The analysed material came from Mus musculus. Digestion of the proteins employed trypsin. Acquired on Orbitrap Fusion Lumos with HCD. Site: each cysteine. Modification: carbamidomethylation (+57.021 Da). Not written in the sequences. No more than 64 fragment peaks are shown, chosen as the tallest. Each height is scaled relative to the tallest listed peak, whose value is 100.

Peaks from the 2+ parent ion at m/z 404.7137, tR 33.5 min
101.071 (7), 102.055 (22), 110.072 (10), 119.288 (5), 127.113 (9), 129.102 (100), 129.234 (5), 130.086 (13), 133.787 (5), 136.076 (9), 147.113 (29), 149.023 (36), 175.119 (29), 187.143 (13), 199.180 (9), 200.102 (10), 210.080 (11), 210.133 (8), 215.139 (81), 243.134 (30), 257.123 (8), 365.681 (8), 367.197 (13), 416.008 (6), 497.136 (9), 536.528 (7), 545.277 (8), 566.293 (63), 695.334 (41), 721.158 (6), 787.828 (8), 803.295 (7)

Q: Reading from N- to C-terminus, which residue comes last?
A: Lysine, written K.

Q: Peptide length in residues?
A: 7 residues long.

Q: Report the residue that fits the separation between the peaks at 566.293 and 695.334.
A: The gap amounts to 129.041; the matching residue is glutamate (E) at residue mass 129.043.

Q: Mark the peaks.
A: 147.113 = y1+ +K, 367.197 = y3+ +GY, 566.293 = y5+ +AQ, 695.334 = y6+ +E, 243.134 = b2+ +LE, 129.102 = y1-H2O+, 130.086 = y1-NH3+, 215.139 = a2+, 200.102 = int. AQ, 257.123 = int. AQG, 101.071 = imm. Q, 102.055 = imm. E, 136.076 = imm. Y

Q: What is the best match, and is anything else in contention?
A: LEAQGYK
Confidence: 95%

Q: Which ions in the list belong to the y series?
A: y1, y3, y5 and y6.

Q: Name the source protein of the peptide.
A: Bromodomain-containing protein 1 (Brd1, G5E8P1), residues 616 to 622.

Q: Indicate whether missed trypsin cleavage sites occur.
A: No.

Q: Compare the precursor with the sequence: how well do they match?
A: Calc. m/z 404.7136, error +0.2 ppm.